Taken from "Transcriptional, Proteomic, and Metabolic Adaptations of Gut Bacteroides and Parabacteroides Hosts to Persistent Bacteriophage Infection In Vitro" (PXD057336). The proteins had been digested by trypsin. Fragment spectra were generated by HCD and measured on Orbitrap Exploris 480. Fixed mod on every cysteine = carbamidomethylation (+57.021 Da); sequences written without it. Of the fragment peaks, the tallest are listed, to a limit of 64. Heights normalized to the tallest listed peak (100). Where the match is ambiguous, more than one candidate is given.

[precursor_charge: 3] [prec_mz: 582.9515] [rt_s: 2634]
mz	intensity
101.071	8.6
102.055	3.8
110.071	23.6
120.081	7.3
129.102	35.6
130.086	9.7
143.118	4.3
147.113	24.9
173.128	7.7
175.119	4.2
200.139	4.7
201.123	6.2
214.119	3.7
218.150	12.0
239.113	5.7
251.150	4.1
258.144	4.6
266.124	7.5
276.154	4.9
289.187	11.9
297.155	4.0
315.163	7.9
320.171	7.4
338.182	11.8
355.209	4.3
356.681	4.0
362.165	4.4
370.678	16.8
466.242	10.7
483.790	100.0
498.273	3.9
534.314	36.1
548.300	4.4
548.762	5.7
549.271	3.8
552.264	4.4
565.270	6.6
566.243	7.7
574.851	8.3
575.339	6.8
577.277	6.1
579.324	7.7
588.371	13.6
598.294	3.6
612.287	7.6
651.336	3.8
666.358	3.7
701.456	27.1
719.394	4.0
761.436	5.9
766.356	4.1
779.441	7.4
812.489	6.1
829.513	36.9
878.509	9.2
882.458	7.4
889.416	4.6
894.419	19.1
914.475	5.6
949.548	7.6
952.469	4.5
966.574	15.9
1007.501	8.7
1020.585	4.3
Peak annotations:
y1 +K: 147.113
y2 +E: 276.154
y4 +FE: 552.264
y5 +V: 651.336
y6 +D: 766.356
y8 +GA: 894.419
y9 +I: 1007.501
b5: 612.287
b6^2+ +Q: 370.678
b10^2+: 548.762
b11^2+ +V: 598.294
y1-H2O: 129.102
y1-NH3: 130.086
y2-H2O: 258.144
b6-NH3^2+: 362.165
parent-NH3^3+: 577.277
imm(Q): 101.071
imm(E): 102.055
imm(H): 110.071
imm(F): 120.081
First choice: KM[+15.9949]QAHQIGADVFEEK (prob. 99%)
Mods: oxidation on M2
Chemical formula: C75H119N21O25S
Theoretical neutral mass: 1745.8407 Da
Precursor mass error: -4.6 ppm
Intensity explained: 31%
Backbone bonds with an ion: 8 of 14
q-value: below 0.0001
Measured neutral mass: 1745.833 Da
Stretches of unproven order: K1-H5, G8-A9, F12-E13
Apparently also in the isolation window: VTHQISLVAAK/2 at m/z 583.85, with b2 201.123, y2 218.150, y3 289.187, b3 338.182, b4 466.242, b5 579.324, y6 588.371, b6 666.358, y7 701.456, b7 779.441, y8 829.513, b8 878.509, b9 949.548, y9 966.574, b10 1020.585